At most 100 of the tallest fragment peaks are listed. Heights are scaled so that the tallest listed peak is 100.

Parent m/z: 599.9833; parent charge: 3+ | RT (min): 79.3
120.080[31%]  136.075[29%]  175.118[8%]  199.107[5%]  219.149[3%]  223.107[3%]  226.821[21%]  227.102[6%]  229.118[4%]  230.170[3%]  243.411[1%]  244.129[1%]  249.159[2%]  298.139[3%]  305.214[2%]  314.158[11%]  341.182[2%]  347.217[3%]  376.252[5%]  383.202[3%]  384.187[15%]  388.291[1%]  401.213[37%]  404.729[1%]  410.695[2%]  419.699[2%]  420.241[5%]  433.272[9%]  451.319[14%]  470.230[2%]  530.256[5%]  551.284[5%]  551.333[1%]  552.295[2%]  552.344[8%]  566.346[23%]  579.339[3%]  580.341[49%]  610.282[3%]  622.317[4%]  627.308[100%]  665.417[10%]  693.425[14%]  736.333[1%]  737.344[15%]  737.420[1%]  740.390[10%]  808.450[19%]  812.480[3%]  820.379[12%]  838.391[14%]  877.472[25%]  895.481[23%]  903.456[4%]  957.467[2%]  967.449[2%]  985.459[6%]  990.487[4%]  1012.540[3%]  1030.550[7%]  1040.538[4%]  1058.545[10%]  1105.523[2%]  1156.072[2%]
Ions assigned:
175.118	y1+
401.213	y3+
530.256	y4+
627.308	y5+
314.158	y5++
740.390	y6+
903.456	y7+
990.487	y8+
1105.523	y9+
376.252	b1+
433.272	b2+
580.341	b3+
693.425	b4+
808.450	b5+
895.481	b6+
1058.545	b7+
383.202	y3-H2O+
384.187	y3-NH3+
610.282	y5-NH3+
877.472	b6-H2O+
1040.538	b7-H2O+
552.344	a3+
1030.550	a7+
199.107	PE-CO internal
227.102	PE internal
229.118	LD internal
120.080	F immonium
136.075	Y immonium
305.214	cleaved tag
Leading candidate: [TMTpro]-AGFLDSYIPEPER - secure
Modified residues: a TMTpro tag on the N-terminus; Share of listed intensity explained: 72%; Peptide ends: one end was not made by the enzyme

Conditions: Protein digestion was performed with trypsin. Acquisition was done on Orbitrap Fusion Lumos.